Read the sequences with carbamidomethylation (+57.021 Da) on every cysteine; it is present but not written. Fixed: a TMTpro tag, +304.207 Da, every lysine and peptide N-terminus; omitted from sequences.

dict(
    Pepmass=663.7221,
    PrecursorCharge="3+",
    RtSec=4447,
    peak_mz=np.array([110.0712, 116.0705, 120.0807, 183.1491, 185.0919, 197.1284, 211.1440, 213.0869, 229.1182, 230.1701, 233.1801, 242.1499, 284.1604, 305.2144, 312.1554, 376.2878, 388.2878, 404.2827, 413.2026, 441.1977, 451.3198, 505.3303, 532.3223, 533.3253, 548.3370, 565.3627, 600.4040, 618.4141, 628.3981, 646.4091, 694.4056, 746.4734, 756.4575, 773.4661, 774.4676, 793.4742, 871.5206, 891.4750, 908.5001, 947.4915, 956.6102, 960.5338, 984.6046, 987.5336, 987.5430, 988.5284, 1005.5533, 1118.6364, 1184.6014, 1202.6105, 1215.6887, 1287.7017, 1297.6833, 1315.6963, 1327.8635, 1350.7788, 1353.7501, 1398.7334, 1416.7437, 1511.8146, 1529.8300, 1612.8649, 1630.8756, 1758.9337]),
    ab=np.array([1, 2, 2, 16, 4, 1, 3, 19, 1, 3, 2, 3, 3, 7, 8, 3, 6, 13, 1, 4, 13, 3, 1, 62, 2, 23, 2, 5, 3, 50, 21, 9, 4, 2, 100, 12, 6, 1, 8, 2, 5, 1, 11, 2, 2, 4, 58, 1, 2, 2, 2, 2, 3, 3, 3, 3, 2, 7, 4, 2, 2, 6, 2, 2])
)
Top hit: VEIQPLPDVENK
Est. probability: 99%
Other candidates: none
Chemical formula: C77[13C]14H151N17[15N]4O27
Monoisotopic mass: 1988.1439 Da
Error: +0.3 ppm
Explained intensity: 87%
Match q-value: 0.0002
Source protein: MAP7 domain-containing protein 2 (Map7d2, D4A4L4)
Protein positions: 598-609
Species: Rattus norvegicus
Residues the ladder does not order: none
Fragment assignments: 183.15 is int(PL-CO); 185.09 is int(PD-CO); 211.14 is int(PL); 213.09 is int(PD); 229.12 is int(VE); 242.15 is int(IQ); 305.21 is whole tag; 312.16 is int(PDV); 376.29 is a1; 404.28 is b1; 441.20 is int(PDVE); 451.32 is y1; 505.33 is a2; 533.33 is b2; 548.34 is y2-NH3; 565.36 is y2; 618.41 is a3; 628.40 is b3-H2O; 646.41 is b3; 694.41 is y3; 746.47 is a4; 756.46 is b4-H2O; 774.47 is b4; 793.47 is y4; 871.52 is b5; 891.48 is y5-NH3; 908.50 is y5; 956.61 is a6; 984.60 is b6; 987.54 is y6-H2O; 988.53 is y6-NH3; 1005.55 is y6; 1118.64 is y7; 1215.69 is y8

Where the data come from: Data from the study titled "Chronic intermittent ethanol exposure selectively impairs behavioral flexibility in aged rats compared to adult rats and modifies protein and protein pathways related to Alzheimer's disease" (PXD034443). Material from Rattus norvegicus was analysed. Conditions of this sample: material: hippocampus; time: young adult (8 weeks old at start); tmt mix: ethanol gavage and water gavage rats; fraction: 23. Cleavage enzyme: trypsin. Acquisition was done on Q Exactive HF.